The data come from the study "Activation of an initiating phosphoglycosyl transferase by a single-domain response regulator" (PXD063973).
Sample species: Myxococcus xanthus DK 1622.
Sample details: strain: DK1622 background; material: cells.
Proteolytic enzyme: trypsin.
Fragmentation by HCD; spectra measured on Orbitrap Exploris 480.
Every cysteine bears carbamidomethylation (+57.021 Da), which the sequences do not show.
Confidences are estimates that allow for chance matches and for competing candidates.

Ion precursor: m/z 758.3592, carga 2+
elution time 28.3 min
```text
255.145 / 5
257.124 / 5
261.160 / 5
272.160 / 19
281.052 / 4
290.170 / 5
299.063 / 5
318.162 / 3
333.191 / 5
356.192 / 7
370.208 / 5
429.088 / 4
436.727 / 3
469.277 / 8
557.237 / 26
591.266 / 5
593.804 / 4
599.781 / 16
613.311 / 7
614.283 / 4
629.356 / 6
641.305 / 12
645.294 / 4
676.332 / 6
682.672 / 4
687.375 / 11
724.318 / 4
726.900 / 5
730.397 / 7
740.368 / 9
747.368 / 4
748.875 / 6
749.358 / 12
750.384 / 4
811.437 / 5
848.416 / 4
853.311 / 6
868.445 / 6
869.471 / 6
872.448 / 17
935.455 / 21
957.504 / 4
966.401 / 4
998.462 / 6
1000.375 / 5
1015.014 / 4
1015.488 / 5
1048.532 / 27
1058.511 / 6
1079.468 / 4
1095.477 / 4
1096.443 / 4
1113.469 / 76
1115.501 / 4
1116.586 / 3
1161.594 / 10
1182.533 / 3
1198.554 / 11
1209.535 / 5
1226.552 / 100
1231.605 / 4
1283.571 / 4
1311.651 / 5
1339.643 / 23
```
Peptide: LFENHPEMDIIGT
Posterior probability: 0.60
Close rivals: something unlisted (prob. 0.40)
Fragment matches: 261.16: b_2, 272.16: y_3-H2O, 290.17: y_3, 557.24: b_9^2, 613.31: a_5, 641.31: b_5, 749.36: precursor-H2O^2, 1096.44: b_9-NH3, 1113.47: b_9, 1198.55: a_10, 1209.54: b_10-NH3, 1226.55: b_10, 1339.64: b_11